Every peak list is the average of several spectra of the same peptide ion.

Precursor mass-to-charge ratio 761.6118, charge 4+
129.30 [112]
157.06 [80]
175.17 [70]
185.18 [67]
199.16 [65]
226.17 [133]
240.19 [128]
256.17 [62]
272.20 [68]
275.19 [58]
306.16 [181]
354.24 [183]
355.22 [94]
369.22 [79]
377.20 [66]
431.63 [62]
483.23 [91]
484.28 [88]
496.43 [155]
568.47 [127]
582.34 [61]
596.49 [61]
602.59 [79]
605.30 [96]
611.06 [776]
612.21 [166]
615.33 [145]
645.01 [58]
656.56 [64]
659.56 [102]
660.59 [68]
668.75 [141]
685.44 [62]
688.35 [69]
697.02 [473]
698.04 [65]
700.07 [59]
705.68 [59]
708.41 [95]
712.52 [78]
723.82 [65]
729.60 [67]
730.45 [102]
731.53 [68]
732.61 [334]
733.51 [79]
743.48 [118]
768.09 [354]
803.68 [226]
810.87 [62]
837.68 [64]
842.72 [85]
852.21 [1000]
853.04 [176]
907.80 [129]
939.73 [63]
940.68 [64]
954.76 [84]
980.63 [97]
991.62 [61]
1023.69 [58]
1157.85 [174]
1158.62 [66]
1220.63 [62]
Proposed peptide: SAFAPQQPSAVEQPAAAGN[+0.9840]GGDEHEARPPR, confident
Molecular formula: C128H195N41O46 | Theoretical neutral mass: 3042.4180 Da
Identified fragments: 852.21: y17^2, 611.06: y18^3 or y11^2, 697.02: y13^2, 768.09: y15^2, 732.61: y14^2, 803.68: y16^2, 306.16: b3, 1157.85: y23^2, 496.43: y8^2, 568.47: y17^3, 730.45: b7, 980.63: y19^2, 708.41: y6-NH3, 157.06: y1-H2O, 369.22: y3, 175.17: y1, 272.20: y2, 185.18: y3^2, 377.20: b4, 1220.63: y11, 991.62: y8, 596.49: y5, 582.34: y10^2

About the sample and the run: This sample is of Zea mays origin. Fragmented using HCD. Expect fragment mass errors of up to 0.5 m/z.